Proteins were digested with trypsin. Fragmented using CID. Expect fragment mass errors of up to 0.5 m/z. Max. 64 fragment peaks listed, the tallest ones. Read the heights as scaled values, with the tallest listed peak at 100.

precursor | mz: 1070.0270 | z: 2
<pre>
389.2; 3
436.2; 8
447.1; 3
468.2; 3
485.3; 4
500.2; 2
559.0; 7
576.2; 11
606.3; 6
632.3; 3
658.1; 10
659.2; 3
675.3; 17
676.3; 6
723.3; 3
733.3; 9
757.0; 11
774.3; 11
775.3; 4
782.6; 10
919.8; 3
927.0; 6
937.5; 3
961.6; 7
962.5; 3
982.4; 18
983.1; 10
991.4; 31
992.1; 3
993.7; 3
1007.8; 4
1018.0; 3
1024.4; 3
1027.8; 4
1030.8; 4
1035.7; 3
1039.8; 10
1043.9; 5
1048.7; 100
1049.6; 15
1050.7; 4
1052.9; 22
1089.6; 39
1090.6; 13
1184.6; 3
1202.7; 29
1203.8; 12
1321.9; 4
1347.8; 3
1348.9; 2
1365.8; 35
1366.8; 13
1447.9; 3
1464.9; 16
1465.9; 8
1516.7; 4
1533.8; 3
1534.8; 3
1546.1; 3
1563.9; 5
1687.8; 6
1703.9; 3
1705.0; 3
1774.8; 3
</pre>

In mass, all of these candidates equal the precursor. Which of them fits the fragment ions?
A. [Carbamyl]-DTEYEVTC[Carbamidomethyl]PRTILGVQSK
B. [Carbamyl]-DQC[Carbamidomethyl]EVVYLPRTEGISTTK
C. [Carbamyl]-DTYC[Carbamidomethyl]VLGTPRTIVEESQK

Answer: B, [Carbamyl]-DQC[Carbamidomethyl]EVVYLPRTEGISTTK.

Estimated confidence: strong
What each peak is: 436.2 is y4 | 447.1 is b3 | 576.2 is b4 | 606.3 is y6 | 658.1 is b5-17 | 659.2 is b5-17 13C | 675.3 is b5 | 676.3 is b5 13C | 733.3 is y13^2+ | 774.3 is b6 | 775.3 is b6 13C | 782.6 is y14^2+ | 927.0 is y16^2+ | 991.4 is y17^2+ | 1089.6 is y10 | 1090.6 is y10 13C | 1184.6 is y11-18 | 1202.7 is y11 | 1203.8 is y11 13C | 1347.8 is y12-18 | 1348.9 is y12-18 13C | 1365.8 is y12 | 1366.8 is y12 13C | 1447.9 is y13-17 | 1464.9 is y13 | 1465.9 is y13 13C | 1516.7 is b12-17 | 1533.8 is b12 | 1534.8 is b12 13C | 1563.9 is y14 | 1703.9 is b14 | 1705.0 is b14 13C